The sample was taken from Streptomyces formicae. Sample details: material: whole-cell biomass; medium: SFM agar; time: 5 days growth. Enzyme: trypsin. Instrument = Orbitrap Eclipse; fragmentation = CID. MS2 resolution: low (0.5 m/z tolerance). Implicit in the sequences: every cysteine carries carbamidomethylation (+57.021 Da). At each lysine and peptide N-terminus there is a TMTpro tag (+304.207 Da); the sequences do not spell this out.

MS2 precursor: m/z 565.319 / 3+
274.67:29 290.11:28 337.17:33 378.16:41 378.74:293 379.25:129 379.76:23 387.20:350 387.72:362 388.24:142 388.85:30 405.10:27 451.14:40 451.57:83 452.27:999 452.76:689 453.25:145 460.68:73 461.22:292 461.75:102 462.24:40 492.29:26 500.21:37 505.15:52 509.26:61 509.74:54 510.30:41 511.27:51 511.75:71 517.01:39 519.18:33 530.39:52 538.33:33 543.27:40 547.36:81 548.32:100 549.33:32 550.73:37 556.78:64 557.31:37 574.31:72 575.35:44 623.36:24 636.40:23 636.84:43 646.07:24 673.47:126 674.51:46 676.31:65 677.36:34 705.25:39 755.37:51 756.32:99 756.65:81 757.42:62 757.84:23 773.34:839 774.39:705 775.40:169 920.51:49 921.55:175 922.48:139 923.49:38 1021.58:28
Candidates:
* IGVVTFPGTLDDR - 99%
Modifications: only the fixed ones
Calculated monoisotopic mass: 1692.9371 Da
Intensity explained: 42%
From protein: Phosphoribosylformylglycinamidine synthase subunit PurQ (purQ, A0A291QBR7)
Location: 5-17
Observed mass: 1692.935 Da
Residues the ladder does not order: I1-V3, T9-L10, D12-R13
Peak identities: y2 290.11 | y3 405.10 | y6 676.31 | y7 773.34 | y7^2 387.20 | y8 920.51 | y8^2 460.68 | y9 1021.58 | y9^2 511.27 | b3 574.31 | b4 673.47 | b6 921.55 | b6^2 461.75 | b8^2 538.33 | y4-18 500.21 | y7-18 755.37 | b6-18^2 452.27 | y7-17 or b5-18 756.32 | b4 13C 674.51 | y6 13C 677.36